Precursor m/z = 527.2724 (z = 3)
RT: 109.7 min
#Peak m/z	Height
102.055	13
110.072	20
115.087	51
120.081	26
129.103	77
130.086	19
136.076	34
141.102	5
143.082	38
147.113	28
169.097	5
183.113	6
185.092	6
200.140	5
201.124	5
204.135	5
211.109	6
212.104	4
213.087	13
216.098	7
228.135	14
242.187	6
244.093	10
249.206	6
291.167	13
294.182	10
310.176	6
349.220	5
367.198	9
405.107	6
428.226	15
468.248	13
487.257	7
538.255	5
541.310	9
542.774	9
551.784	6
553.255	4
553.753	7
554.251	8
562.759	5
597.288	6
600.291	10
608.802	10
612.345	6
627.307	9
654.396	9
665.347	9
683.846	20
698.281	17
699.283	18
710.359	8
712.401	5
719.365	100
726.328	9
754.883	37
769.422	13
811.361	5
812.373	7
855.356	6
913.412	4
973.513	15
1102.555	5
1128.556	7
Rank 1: AAALRELEEETGYK (99%)
Elemental formula: C68H110N18O25
Matched intensity: 55%
Backbone bonds with an ion: 11 of 13
Observed mass: 1578.795 Da
Stretches of unproven order: R5-E6, L7-E8
Peak identities:
ion	m/z
E immonium	102.055
a2+	115.087
y1-H2O+	129.103
y1-NH3+	130.086
Y immonium	136.076
b2+	143.082
y1+	147.113
y2+	310.176
y3+	367.198
y4+	468.248
y5+	597.288
b6+	612.345
y10++	627.307
y11++	683.846
y12-H2O++	710.359
y12++	719.365
y6+	726.328
y13++	754.883

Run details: The biological source of the sample is Homo sapiens. The sample: method: Q Exactive, LC-MS/MS. Frag. method: HCD.